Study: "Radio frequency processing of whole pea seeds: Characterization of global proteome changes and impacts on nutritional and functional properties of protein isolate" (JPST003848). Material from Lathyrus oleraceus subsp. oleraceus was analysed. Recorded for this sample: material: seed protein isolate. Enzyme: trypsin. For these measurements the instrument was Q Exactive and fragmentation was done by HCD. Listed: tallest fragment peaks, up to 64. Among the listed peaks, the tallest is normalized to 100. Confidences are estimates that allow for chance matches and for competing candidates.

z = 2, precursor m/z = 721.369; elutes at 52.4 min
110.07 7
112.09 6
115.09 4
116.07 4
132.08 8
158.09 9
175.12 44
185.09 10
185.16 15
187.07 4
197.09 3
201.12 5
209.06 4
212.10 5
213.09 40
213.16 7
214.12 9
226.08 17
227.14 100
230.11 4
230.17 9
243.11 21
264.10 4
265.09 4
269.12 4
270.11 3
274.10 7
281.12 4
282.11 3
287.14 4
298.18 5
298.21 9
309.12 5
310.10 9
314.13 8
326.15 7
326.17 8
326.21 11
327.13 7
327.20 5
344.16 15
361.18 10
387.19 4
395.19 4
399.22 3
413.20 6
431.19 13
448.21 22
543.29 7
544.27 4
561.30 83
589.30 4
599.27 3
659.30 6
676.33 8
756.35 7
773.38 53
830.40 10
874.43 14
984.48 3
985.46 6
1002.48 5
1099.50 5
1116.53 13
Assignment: [Acetyl]-ALVNQTPDISGER
How sure: 99%
Theoretical neutral mass: 1440.7209 Da | Bond coverage: 10 of 12 | From protein: T-complex protein 1 subunit alpha (KIW84_071694, A0A9D4VIY4) | Protein positions: 2-14 | Protein's organism: Pisum sativum | Measured neutral mass: 1440.723 Da
Fragment annotation:
175.12 → y1
361.18 → y3
448.21 → y4
561.30 → y5
676.33 → y6
773.38 → y7
387.19 → y7²⁺
874.43 → y8
1002.48 → y9
1116.53 → y10
227.14 → b2
326.21 → b3
158.09 → y1-NH3
287.14 → y2-NH3
344.16 → y3-NH3
431.19 → y4-NH3
543.29 → y5-H2O
544.27 → y5-NH3
659.30 → y6-NH3
756.35 → y7-NH3
984.48 → y9-H2O
985.46 → y9-NH3
1099.50 → y10-NH3
298.21 → a3
185.09 → internal PD-CO
185.16 → internal LV-CO
187.07 → internal GE
201.12 → internal IS
212.10 → internal QT-H2O
213.09 → internal PD
213.16 → internal LV
214.12 → internal VN
230.11 → internal QT
243.11 → internal NQ
274.10 → internal SGE
314.13 → internal TPD
326.17 → internal PDI
327.20 → internal LVN
413.20 → internal PDIS
599.27 → internal PDISGE
112.09 → imm. R-NH3